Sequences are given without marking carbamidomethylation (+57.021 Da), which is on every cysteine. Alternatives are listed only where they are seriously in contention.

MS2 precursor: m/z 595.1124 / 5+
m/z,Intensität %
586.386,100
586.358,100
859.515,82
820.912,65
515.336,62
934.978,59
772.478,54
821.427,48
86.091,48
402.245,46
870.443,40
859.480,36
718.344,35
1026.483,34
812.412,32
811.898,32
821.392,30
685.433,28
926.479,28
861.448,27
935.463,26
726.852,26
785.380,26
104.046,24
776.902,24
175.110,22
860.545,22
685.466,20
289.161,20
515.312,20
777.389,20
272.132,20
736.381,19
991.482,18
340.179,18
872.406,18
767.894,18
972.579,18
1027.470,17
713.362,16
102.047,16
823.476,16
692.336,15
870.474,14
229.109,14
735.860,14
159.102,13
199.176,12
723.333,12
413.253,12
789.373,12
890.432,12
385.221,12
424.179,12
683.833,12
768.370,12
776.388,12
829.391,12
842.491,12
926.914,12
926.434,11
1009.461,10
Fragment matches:
- y2, 289.161
- y3, 402.245
- y4, 515.336
- y5, 586.358
- y6, 685.433
- y7, 772.478
- y8, 859.515
- y9, 972.579
- b12++, 692.336
- b13++, 735.860
- b14++, 785.380
- b15++, 820.912
- b16++, 870.443
- b17++, 934.978
- y2-NH3, 272.132
- y3-NH3, 385.221
- y16-H2O++, 842.491
- b4-H2O, 424.179
- b9-H2O, 1026.483
- b9-NH3, 1027.470
- b12-NH3++, 683.833
- b13-H2O++, 726.852
- b14-H2O++, 776.388
- b15-H2O++, 811.898
- b16-H2O++, 861.448
- b17-NH3++, 926.434
- b18-H2O++, 991.482
Sequence: QSPEHNLTHPELSVAVEMLSSVALINR
How sure: near certain, 99%
Formula: C128H211N37O42S; Precursor error: +0.8 ppm; Explained intensity: 52%; Protein: Ras GTPase-activating-like protein IQGAP1 (IQGAP1, P46940); Species: Homo sapiens; Observed mass: 2970.526 Da

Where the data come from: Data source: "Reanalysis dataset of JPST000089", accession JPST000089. This one is from Homo sapiens. Conditions of this sample: strain: TIG-120; material: dermal fibroblast cells. Digestion protease: trypsin. Spectra were acquired on TripleTOF 5600.